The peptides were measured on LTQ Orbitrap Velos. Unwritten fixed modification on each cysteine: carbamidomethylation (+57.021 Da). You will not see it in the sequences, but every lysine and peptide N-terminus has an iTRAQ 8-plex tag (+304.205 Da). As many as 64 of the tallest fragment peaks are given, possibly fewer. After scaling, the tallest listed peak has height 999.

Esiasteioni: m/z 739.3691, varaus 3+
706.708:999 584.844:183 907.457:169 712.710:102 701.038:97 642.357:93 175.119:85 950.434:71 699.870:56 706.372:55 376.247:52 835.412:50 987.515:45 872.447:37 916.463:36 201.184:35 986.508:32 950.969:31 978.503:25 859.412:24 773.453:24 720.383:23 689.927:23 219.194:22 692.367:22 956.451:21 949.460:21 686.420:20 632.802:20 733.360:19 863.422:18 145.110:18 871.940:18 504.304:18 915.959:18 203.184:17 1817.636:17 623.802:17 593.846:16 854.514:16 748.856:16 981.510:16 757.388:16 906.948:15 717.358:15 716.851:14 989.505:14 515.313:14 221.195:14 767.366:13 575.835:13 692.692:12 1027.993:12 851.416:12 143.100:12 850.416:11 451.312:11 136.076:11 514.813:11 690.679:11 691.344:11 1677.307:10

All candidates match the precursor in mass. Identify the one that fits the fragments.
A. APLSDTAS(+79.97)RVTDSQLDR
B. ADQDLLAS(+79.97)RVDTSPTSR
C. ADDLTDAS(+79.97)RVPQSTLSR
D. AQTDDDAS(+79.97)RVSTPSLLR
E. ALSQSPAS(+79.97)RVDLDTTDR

(D)
Matched b and y ions per candidate: 4 for A, 4 for B, 3 for C, 11 for D and 5 for E.

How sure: fairly high
Other possibilities: AQTDDDASRVS(+79.97)TPSLLR (very low)
Peak annotations, assuming the first: p-98(3+) (706.708) | y11-98(2+) (584.844) | y12-98(2+) (642.357) | y1 (175.119) | b6 (950.434) | y13-98(2+) (699.870) | b1 (376.247) | b5 (835.412) | y16-98(2+) 13C (872.447) | b15-98(2+) 13C (916.463) | b14-98(2+) (859.412) | y7 (773.453) | b4 (720.383) | y6 (686.420) | p-18(3+) (733.360) | y16-98(2+) (871.940) | b2 (504.304) | b15-98(2+) (915.959) | b9-98(2+) (623.802) | y8-18 (854.514) | y13(2+) (748.856) | y14-98(2+) (757.388) | b11-98(2+) 13C (717.358) | b11-98(2+) (716.851) | y9(2+) 13C (515.313) | b12-98(2+) (767.366) | y9(2+) (514.813) | y12(2+) (691.344)